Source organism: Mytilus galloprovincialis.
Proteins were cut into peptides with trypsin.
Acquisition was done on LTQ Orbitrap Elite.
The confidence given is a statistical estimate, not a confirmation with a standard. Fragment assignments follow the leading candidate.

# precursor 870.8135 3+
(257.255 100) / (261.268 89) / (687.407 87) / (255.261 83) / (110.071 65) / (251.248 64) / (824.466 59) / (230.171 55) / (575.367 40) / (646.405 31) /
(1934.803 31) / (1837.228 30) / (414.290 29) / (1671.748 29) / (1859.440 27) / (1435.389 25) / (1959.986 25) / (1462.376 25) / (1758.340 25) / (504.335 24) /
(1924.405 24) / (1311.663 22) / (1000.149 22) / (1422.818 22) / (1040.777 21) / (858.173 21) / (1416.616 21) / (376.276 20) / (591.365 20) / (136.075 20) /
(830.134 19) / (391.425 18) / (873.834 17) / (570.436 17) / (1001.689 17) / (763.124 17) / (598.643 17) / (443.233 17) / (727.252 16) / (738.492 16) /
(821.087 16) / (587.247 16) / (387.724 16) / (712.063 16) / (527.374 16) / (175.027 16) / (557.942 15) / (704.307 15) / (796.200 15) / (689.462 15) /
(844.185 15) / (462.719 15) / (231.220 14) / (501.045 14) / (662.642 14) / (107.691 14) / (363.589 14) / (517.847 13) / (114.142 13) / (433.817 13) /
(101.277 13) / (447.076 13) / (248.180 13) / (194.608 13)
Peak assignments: imm(H) at 110.07; tag ion at 230.17; y1 at 376.28; b2 at 414.29; y2 at 504.34; b3 at 527.37; y3 at 575.37; y4 at 646.41; b4 at 687.41; b5 at 824.47; b9 at 1311.66
Candidate sequences: {"[TMT6plex]-ALLC[Carbamidomethyl]HLC[Carbamidomethyl]VDLLNGQQAAQK[TMT6plex]": "secure"}
Modified residues: a TMT 6/10/11-plex tag on the N-terminus, carbamidomethylation on C4, carbamidomethylation on C7 and a TMT 6/10/11-plex tag on K19
Theoretical neutral mass: 2609.4187 Da
Precursor error: -0.0 ppm
Bonds covered: 9 of 18
Protein: Alpha-soluble NSF attachment protein (MGAL_10B080454, A0A8B6BFS9)
Position in protein: 67-85
Taxon: Mytilus galloprovincialis
Neutral mass: 2609.419 Da